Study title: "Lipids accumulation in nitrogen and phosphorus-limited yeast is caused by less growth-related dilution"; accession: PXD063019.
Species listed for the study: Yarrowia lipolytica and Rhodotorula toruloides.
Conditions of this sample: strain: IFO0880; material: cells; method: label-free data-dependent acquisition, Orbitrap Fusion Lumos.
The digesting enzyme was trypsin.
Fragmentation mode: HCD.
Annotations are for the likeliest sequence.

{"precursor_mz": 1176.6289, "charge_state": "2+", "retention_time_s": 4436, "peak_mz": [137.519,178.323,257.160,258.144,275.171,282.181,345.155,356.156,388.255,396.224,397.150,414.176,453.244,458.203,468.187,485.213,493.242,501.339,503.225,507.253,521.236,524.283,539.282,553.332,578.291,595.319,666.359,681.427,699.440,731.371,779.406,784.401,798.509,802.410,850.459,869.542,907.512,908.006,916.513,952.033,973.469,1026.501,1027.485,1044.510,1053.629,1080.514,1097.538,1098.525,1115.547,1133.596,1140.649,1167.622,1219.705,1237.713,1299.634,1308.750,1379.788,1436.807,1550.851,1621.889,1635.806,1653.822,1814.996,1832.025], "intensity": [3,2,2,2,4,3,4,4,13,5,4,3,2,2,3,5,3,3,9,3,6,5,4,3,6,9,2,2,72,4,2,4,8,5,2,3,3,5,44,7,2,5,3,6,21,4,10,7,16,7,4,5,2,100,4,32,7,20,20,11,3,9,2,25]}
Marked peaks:
275.17	y2+
388.26	y3+
501.34	y4+
699.44	y6+
798.51	y7+
869.54	y8+
1053.63	y10+
1237.71	y12+
1308.75	y13+
1379.79	y14+
1436.81	y15+
1550.85	y16+
1621.89	y17+
1832.03	y19+
916.51	y19++
952.03	y20++
521.24	b6+
731.37	b8+
802.41	b9+
973.47	b11+
1044.51	b12+
1115.55	b13+
1299.63	b15+
1653.82	b19+
257.16	y2-H2O+
258.14	y2-NH3+
681.43	y6-H2O+
1219.71	y12-H2O+
1815.00	y19-NH3+
907.51	y19-H2O++
908.01	y19-NH3++
345.16	b4-H2O+
503.23	b6-H2O+
784.40	b9-H2O+
1026.50	b12-H2O+
1027.49	b12-NH3+
1097.54	b13-H2O+
1098.53	b13-NH3+
1635.81	b19-H2O+
493.24	a6+
1167.62	parent-H2O++
282.18	internal APL
396.22	internal PLAN
453.24	internal PLANG
524.28	internal PLANGA
539.28	internal PSPSAV
553.33	internal PTILQ
Possible identities:
1) GFSASAPLANGAAPSPSAVPTILQK | high, 99%
Modifications: none
Precursor mass error: -2.2 ppm
Matched intensity: 89%
Bonds covered: 15 of 24
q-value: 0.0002
Observed mass: 2351.243 Da